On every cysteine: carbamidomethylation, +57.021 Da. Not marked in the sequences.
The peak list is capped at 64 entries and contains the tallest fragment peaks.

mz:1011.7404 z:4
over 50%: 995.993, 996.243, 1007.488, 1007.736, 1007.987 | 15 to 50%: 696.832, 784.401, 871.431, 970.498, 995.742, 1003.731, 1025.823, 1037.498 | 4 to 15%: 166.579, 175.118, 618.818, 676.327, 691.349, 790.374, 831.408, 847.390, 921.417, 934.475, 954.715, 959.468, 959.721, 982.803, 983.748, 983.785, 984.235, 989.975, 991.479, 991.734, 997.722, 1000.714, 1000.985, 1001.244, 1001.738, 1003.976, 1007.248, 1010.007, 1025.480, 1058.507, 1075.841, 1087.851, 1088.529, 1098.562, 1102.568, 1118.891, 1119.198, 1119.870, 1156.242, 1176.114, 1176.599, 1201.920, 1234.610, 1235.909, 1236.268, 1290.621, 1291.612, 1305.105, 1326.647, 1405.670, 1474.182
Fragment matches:
175.118 → y1 +R
784.401 → y6
871.431 → y7 +S
970.498 → y8 +V
1098.562 → y9 +Q
831.408 → y14++
1102.568 → y18++
1176.114 → y19++ +F
1326.647 → y21++ +WD
1037.498 → y25+++
1075.841 → y26+++ +D
1156.242 → y28+++ +LK
1201.920 → y29+++ +H
691.349 → b6
934.475 → b8 +KD
696.832 → b12++
847.390 → b14++ +WD
1305.105 → b21++
982.803 → b24+++ +SLH
1025.480 → b25+++ +Q
1058.507 → b26+++ +V
1290.621 → b32+++
995.742 → p-CH4SO++++
1007.248 → p-H2O++++
1007.488 → p-NH3++++
995.993 → p-CH4SO++++ isotope
996.243 → p-CH4SO++++ 2nd isotope
1007.736 → p-NH3++++ isotope
1007.987 → p-NH3++++ 2nd isotope
Proposed sequence: NPQTHLKDPDM[Oxidation]VWDFWSLRPESLHQVSFLFSDR
Conf.: high, 90%
PTMs: oxidation on M11 | Formula: C184H267N49O53S | Monoisotopic mass: 4042.9425 Da | Precursor error: -2.5 ppm | Protein match: Catalase (CAT, P04040) | Protein's organism: Homo sapiens | Stretches of unproven order: N1-T4, P9-V12, W13-D14, W16-R19, P20-E21, S22-H24, F28-D32

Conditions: Sample: Homo sapiens. Sample details: clinical group: histologically normal; time: fetal; material: liver; extract: SDS-PAGE gel protein fractionation; method: gel fractionation, LTQ Orbitrap Velos; fraction: 09. Protein digestion was performed with trypsin. Method used for fragmentation: HCD.